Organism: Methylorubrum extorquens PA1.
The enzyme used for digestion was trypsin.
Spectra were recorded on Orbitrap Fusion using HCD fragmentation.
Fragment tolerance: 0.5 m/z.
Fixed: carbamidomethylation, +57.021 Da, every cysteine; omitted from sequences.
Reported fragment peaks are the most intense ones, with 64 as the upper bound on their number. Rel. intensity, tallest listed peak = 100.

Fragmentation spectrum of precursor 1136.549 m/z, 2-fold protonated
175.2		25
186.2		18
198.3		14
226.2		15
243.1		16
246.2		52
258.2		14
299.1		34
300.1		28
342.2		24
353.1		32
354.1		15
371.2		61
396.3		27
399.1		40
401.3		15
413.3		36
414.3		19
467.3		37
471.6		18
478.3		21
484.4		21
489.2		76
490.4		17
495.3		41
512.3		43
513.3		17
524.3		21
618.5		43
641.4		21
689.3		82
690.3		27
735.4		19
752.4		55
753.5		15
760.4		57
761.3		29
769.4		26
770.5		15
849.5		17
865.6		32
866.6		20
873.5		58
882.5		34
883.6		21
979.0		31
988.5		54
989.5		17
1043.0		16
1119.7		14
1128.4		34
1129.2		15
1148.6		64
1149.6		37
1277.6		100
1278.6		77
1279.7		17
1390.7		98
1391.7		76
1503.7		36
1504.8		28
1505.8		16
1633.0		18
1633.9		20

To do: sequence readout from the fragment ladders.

Precursor m/z 1136.549, charge 2+, neutral mass 2271.083 Da.

Starting from water plus a proton (19.018), the y series reads from the C-terminus:
y1 175.2: +156.2 = R
y2 246.2: +71.0 = A
y4 489.2: +243.0 = perhaps D + K/Q, or E + N, or G + W, or R + S (order unknown)
y5 618.5: +129.3 = E
y6 689.3: +70.8 = A
y7 760.4: +71.1 = A
y8 873.5: +113.1 = L/I
y9 988.5: +115.0 = D
y10 1148.6: +160.1 = C(+57.02)
y11 1277.6: +129.0 = E
y12 1390.7: +113.1 = L/I
y13 1503.7: +113.0 = L/I
y14 1633.0: +129.3 = E
What is left from the last y ion to MH+: 639.1 = an unassigned stretch

b series, reading in from the N-terminus, initial value a proton (1.007):
b ion 299.1: +298.1 = an unassigned stretch
b ion 413.3: +114.2 = N
b ion 512.3: +99.0 = V
b ion 769.4: +257.1 = perhaps A + W, or C(+57.02) + P, or E + K/Q, or R + T (order unknown)
b ion 882.5: +113.1 = L/I

Across the two ladders, b 512.3 to the complement of y 1633.0: 127.8 = K/Q

Putting the steps together: [gap 298.1]NV(K/Q)ELLECDLAAE[gap 243.0]AR. This is not a full sequence. Leu and Ile weigh the same, so both are written L.

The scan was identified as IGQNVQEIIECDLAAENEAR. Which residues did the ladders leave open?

The gap of 298.1 is IGQ, calculated 298.164.
The gap of 243.0 is NE, calculated 243.086.
The peptide's calculated mass is 2271.080 Da.

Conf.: 99%
Assigned peaks:
- 175.2: y1
- 246.2: y2
- 299.1: b3
- 396.3: b4-NH3
- 413.3: b4
- 484.4: a5
- 489.2: y4
- 490.4: y4 13C
- 495.3: b5-NH3
- 512.3: b5
- 513.3: b5 13C
- 618.5: y5
- 689.3: y6
- 690.3: y6 13C
- 752.4: b7-NH3 or y13(2+)
- 760.4: y7
- 761.3: y7 13C
- 769.4: b7
- 770.5: b7 13C
- 873.5: y8
- 882.5: b8
- 883.6: b8 13C
- 988.5: y9
- 989.5: y9 13C
- 1128.4: parent-NH3(2+)
- 1148.6: y10
- 1149.6: y10 13C
- 1277.6: y11
- 1278.6: y11 13C
- 1390.7: y12
- 1391.7: y12 13C
- 1503.7: y13
- 1504.8: y13 13C
- 1633.0: y14
- 1633.9: y14 13C